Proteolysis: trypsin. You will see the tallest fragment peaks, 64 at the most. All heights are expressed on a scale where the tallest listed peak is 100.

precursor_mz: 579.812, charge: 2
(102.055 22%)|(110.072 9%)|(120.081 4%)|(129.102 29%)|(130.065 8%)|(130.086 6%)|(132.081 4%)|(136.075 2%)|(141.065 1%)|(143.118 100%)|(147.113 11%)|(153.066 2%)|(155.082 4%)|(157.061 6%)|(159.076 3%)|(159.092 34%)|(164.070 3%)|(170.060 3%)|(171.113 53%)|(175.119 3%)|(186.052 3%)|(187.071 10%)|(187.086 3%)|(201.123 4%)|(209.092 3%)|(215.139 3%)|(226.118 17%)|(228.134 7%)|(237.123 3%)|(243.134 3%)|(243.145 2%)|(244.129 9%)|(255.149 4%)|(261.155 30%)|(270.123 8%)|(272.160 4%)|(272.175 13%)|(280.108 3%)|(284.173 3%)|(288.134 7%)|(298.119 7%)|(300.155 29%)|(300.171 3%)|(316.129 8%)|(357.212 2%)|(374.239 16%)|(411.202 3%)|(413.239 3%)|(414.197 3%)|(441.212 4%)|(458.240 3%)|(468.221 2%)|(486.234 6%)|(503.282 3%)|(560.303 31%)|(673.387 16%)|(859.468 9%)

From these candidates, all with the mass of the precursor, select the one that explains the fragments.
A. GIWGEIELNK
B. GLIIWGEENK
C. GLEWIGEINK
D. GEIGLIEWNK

Final answer: C, GLEWIGEINK. A count of matched b and y ions gives 5 for A, 3 for B, 10 for C and 5 for D.

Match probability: 99%
Fragment assignments: 147.113 = y1, 261.155 = y2, 374.239 = y3, 503.282 = y4, 560.303 = y5, 673.387 = y6, 859.468 = y7, 171.113 = b2, 300.155 = b3, 486.234 = b4, 129.102 = y1-H2O, 130.086 = y1-NH3, 243.145 = y2-H2O, 244.129 = y2-NH3, 357.212 = y3-NH3, 468.221 = b4-H2O, 143.118 = a2, 272.160 = a3, 458.240 = a4, 159.076 = int GE-CO, 187.071 = int GE, 215.139 = int LE-CO, 228.134 = int IN, 243.134 = int LE, 272.175 = int WI-CO, 288.134 = int EW-CO, 298.119 = int EW-H2O, 300.171 = int WI, 316.129 = int EW, 413.239 = int IGEI, 414.197 = int GEIN, 102.055 = immonium E, 159.092 = immonium W